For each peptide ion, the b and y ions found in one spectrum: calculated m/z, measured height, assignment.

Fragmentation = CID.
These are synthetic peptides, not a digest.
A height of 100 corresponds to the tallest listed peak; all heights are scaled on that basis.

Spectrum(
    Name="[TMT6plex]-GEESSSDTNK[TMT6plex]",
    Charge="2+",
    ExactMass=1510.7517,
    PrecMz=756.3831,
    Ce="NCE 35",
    mz=np.array([1225.575, 1136.490, 1096.532, 1022.448, 967.489, 921.400, 880.457, 806.373, 793.425, 719.341, 706.393, 632.309, 613.291, 591.366, 548.770, 545.277, 490.319, 484.248, 440.732, 416.234, 376.276, 287.192]),
    int=np.array([8.0, 8.0, 11.0, 8.0, 25.0, 94.0, 9.0, 8.0, 1.0, 8.0, 7.0, 12.0, 4.0, 100.0, 4.0, 19.0, 9.0, 2.0, 2.0, 16.0, 11.0, 2.0]),
    label=["y(9)", "b(9)", "y(8)", "b(8)", "y(7)", "b(7)", "y(6)", "b(6)", "y(5)", "b(5)", "y(4)", "b(4)", "y(9)²⁺", "y(3)", "y(8)²⁺", "b(3)", "y(2)", "y(7)²⁺", "y(6)²⁺", "b(2)", "y(1)", "b(1)"]
)

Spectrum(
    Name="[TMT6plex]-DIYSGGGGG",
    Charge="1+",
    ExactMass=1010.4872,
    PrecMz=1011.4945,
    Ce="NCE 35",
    mz=np.array([936.462, 879.441, 822.419, 765.398, 708.377, 667.305, 621.345, 554.221, 458.281, 391.157, 345.197]),
    int=np.array([55.0, 68.0, 68.0, 52.0, 68.0, 5.0, 100.0, 4.0, 70.0, 2.0, 57.0]),
    label=["b(8)", "b(7)", "b(6)", "b(5)", "b(4)", "y(8)", "b(3)", "y(7)", "b(2)", "y(6)", "b(1)"]
)

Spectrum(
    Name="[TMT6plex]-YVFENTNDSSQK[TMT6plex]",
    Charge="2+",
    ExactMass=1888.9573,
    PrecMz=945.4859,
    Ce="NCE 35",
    mz=np.array([1514.696, 1497.738, 1398.670, 1386.637, 1299.605, 1251.601, 1212.573, 1122.559, 1097.547, 1008.516, 983.504, 907.468, 882.456, 793.425, 768.413, 678.398, 639.370, 591.366, 504.334, 492.302, 393.234, 376.276]),
    int=np.array([7.0, 24.0, 39.0, 4.0, 7.0, 20.0, 75.0, 37.0, 6.0, 19.0, 8.0, 17.0, 19.0, 11.0, 41.0, 100.0, 23.0, 9.0, 8.0, 32.0, 31.0, 14.0]),
    label=["b(11)", "y(11)", "y(10)", "b(10)", "b(9)", "y(9)", "b(8)", "y(8)", "b(7)", "y(7)", "b(6)", "y(6)", "b(5)", "y(5)", "b(4)", "y(4)", "b(3)", "y(3)", "y(2)", "b(2)", "b(1)", "y(1)"]
)

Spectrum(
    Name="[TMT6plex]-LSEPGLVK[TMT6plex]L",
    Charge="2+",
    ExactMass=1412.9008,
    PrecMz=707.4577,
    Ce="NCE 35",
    mz=np.array([1071.661, 984.629, 925.556, 855.586, 826.487, 758.534, 713.403, 701.512, 656.382, 641.910, 588.428, 559.329, 536.334, 489.360, 430.286, 428.297, 343.254]),
    int=np.array([27.0, 9.0, 12.0, 100.0, 12.0, 5.0, 3.0, 3.0, 3.0, 69.0, 12.0, 73.0, 1.0, 20.0, 13.0, 1.0, 18.0]),
    label=["y(8)", "y(7)", "b(7)", "y(6)", "b(6)", "y(5)", "b(5)", "y(4)", "b(4)", "b(8)²⁺", "y(3)", "b(3)", "y(8)²⁺", "y(2)", "b(2)", "y(6)²⁺", "b(1)"]
)

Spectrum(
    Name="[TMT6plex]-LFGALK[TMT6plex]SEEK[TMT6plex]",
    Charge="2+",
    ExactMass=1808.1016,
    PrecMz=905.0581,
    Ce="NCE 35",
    mz=np.array([1466.862, 1433.840, 1319.793, 1304.798, 1262.772, 1191.735, 1175.755, 1088.723, 1078.651, 733.935, 731.465, 721.393, 717.424, 660.400, 652.903, 634.361, 631.890, 618.381, 596.371, 588.381, 547.344, 544.865, 539.829, 505.318, 490.323, 376.276, 343.254]),
    int=np.array([65.0, 44.0, 56.0, 38.0, 13.0, 34.0, 14.0, 58.0, 55.0, 100.0, 32.0, 63.0, 34.0, 18.0, 19.0, 13.0, 7.0, 44.0, 9.0, 3.0, 28.0, 7.0, 9.0, 37.0, 28.0, 47.0, 31.0]),
    label=["y(9)", "b(9)", "y(8)", "b(8)", "y(7)", "y(6)", "b(7)", "b(6)", "y(5)", "y(9)²⁺", "b(5)", "y(4)", "b(9)²⁺", "y(8)²⁺", "b(8)²⁺", "y(3)", "y(7)²⁺", "b(4)", "y(6)²⁺", "b(7)²⁺", "b(3)", "b(6)²⁺", "y(5)²⁺", "y(2)", "b(2)", "y(1)", "b(1)"]
)

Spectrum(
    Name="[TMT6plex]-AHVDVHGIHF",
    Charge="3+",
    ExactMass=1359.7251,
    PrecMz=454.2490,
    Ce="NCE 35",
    mz=np.array([1058.594, 824.405, 751.430, 709.378, 652.362, 610.310, 598.330, 537.335, 530.770, 529.801, 473.251, 462.240, 444.748, 438.266, 412.706, 376.219, 355.193, 326.684, 305.658, 303.145, 301.207, 269.171, 237.129, 219.637, 208.618, 166.086]),
    int=np.array([1.1, 7.6, 15.2, 6.5, 58.7, 17.4, 81.5, 8.7, 23.9, 30.4, 46.7, 7.6, 38.1, 64.1, 9.8, 17.4, 100.0, 48.9, 33.7, 14.1, 6.5, 5.4, 6.5, 8.7, 2.2, 20.6]),
    label=["b(8)", "y(7)", "b(5)", "y(6)", "b(4)", "y(5)", "b(9)²⁺", "b(3)", "y(9)²⁺", "b(8)²⁺", "y(4)", "y(8)²⁺", "b(6)²⁺", "b(2)", "y(7)²⁺", "b(5)²⁺", "y(6)²⁺", "b(4)²⁺", "y(5)²⁺", "y(2)", "b(1)", "b(3)²⁺", "y(4)²⁺", "b(2)²⁺", "y(3)²⁺", "y(1)"]
)

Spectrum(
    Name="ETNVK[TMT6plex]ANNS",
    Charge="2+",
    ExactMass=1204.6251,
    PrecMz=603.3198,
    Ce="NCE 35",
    mz=np.array([986.547, 975.542, 872.504, 861.499, 801.467, 762.431, 550.799, 538.799, 493.777, 488.275, 444.209, 436.756, 431.253, 405.173, 401.237, 381.719, 345.140, 334.136, 231.098, 220.093]),
    int=np.array([7.0, 2.0, 12.0, 4.0, 23.0, 16.0, 100.0, 5.0, 16.0, 15.0, 17.0, 6.0, 5.0, 10.0, 2.0, 2.0, 7.0, 5.0, 2.0, 3.0]),
    label=["b(7)", "y(7)", "b(6)", "y(6)", "b(5)", "y(5)", "b(8)²⁺", "y(8)²⁺", "b(7)²⁺", "y(7)²⁺", "b(4)", "b(6)²⁺", "y(6)²⁺", "y(4)", "b(5)²⁺", "y(5)²⁺", "b(3)", "y(3)", "b(2)", "y(2)"]
)

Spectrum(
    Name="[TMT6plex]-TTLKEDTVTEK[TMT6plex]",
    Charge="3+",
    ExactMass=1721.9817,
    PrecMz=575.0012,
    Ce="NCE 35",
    mz=np.array([1117.630, 1050.552, 1018.562, 921.509, 917.514, 806.482, 802.487, 705.434, 696.893, 674.364, 673.445, 646.369, 609.843, 606.366, 589.827, 559.319, 545.350, 525.779, 509.785, 505.318, 461.258, 459.261, 432.266, 403.745, 401.747, 376.276, 353.221, 337.226, 331.218, 303.687]),
    int=np.array([1.2, 2.4, 2.4, 4.8, 4.8, 14.5, 3.6, 28.9, 1.2, 19.3, 43.4, 3.6, 27.7, 100.0, 2.4, 54.2, 31.3, 13.3, 21.7, 47.0, 2.4, 15.7, 2.4, 3.6, 4.8, 57.8, 3.6, 2.4, 2.4, 4.8]),
    label=["b(8)", "y(7)", "b(7)", "y(6)", "b(6)", "y(5)", "b(5)", "y(4)", "y(10)²⁺", "b(10)²⁺", "b(4)", "y(9)²⁺", "b(9)²⁺", "y(3)", "y(8)²⁺", "b(8)²⁺", "b(3)", "y(7)²⁺", "b(7)²⁺", "y(2)", "y(6)²⁺", "b(6)²⁺", "b(2)", "y(5)²⁺", "b(5)²⁺", "y(1)", "y(4)²⁺", "b(4)²⁺", "b(1)", "y(3)²⁺"]
)

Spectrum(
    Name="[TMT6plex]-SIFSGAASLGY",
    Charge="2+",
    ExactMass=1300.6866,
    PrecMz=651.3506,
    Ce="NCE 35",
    mz=np.array([1120.620, 1063.599, 950.514, 872.415, 863.482, 792.445, 725.346, 664.387, 638.314, 577.355, 510.256, 439.219, 430.286, 352.187, 239.103]),
    int=np.array([18.2, 27.3, 90.9, 18.2, 100.0, 54.6, 18.2, 9.1, 18.2, 54.6, 36.4, 54.6, 27.3, 36.4, 18.2]),
    label=["b(10)", "b(9)", "b(8)", "y(9)", "b(7)", "b(6)", "y(8)", "b(4)", "y(7)", "b(3)", "y(5)", "y(4)", "b(2)", "y(3)", "y(2)"]
)

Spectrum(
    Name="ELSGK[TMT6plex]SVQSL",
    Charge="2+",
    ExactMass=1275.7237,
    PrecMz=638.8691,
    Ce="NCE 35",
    mz=np.array([1058.604, 1034.604, 947.572, 930.546, 890.551, 831.477, 744.445, 574.348, 573.322, 533.293, 529.806, 517.806, 474.290, 465.777, 446.261, 416.242, 372.726, 347.193, 330.166, 243.134, 219.134]),
    int=np.array([5.0, 5.0, 7.0, 36.0, 2.0, 7.0, 14.0, 42.0, 100.0, 10.0, 48.0, 45.0, 14.0, 10.0, 4.0, 2.0, 2.0, 21.0, 13.0, 2.0, 6.0]),
    label=["b(8)", "y(8)", "y(7)", "b(7)", "y(6)", "b(6)", "b(5)", "y(9)²⁺", "b(9)²⁺", "y(5)", "b(8)²⁺", "y(8)²⁺", "y(7)²⁺", "b(7)²⁺", "y(4)", "b(6)²⁺", "b(5)²⁺", "y(3)", "b(3)", "b(2)", "y(2)"]
)

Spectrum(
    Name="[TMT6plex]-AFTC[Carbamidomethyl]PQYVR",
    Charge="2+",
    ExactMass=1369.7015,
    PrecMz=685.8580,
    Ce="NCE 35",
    mz=np.array([1196.597, 1097.529, 1070.509, 934.465, 923.440, 822.393, 806.407, 709.354, 662.362, 565.309, 549.323, 462.224, 448.276, 437.251, 301.207, 274.187]),
    int=np.array([38.0, 35.0, 71.0, 59.0, 55.0, 30.0, 2.0, 100.0, 47.0, 3.0, 51.0, 2.0, 34.0, 7.0, 36.0, 6.0]),
    label=["b(8)", "b(7)", "y(8)", "b(6)", "y(7)", "y(6)", "b(5)", "b(4)", "y(5)", "y(4)", "b(3)", "y(7)²⁺", "b(2)", "y(3)", "b(1)", "y(2)"]
)

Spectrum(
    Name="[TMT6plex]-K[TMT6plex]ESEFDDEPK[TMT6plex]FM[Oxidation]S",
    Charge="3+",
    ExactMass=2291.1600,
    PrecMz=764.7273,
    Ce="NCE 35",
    mz=np.array([1438.710, 1098.534, 1020.548, 983.507, 854.464, 745.340, 719.859, 680.818, 655.337, 607.284, 597.824, 540.310, 466.776, 427.736, 358.739]),
    int=np.array([4.0, 8.0, 4.0, 12.0, 16.0, 8.0, 56.0, 36.0, 100.0, 4.0, 52.0, 4.0, 12.0, 4.0, 4.0]),
    label=["b(8)", "y(7)", "b(11)²⁺", "y(6)", "y(5)", "y(10)²⁺", "b(8)²⁺", "y(9)²⁺", "b(7)²⁺", "y(8)²⁺", "b(6)²⁺", "b(5)²⁺", "b(4)²⁺", "y(5)²⁺", "b(2)²⁺"]
)

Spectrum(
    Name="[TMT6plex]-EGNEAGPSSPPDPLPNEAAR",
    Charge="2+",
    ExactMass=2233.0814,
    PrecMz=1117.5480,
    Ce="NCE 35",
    mz=np.array([1875.883, 1577.765, 1575.776, 1504.739, 1447.718, 1367.628, 1350.665, 1263.633, 1176.601, 1079.548, 1058.495, 982.495, 971.463, 884.431, 867.468, 788.392, 787.378, 730.357, 659.320, 657.331, 530.277]),
    int=np.array([1.0, 3.0, 3.0, 3.0, 2.0, 60.0, 3.0, 2.0, 11.0, 1.0, 13.0, 1.0, 4.0, 1.0, 100.0, 2.0, 5.0, 6.0, 7.0, 5.0, 2.0]),
    label=["y(19)", "b(14)", "y(16)", "y(15)", "y(14)", "b(12)", "y(13)", "y(12)", "y(11)", "y(10)", "b(9)", "y(9)", "b(8)", "b(7)", "y(8)", "y(16)²⁺", "b(6)", "b(5)", "b(4)", "y(6)", "b(3)"]
)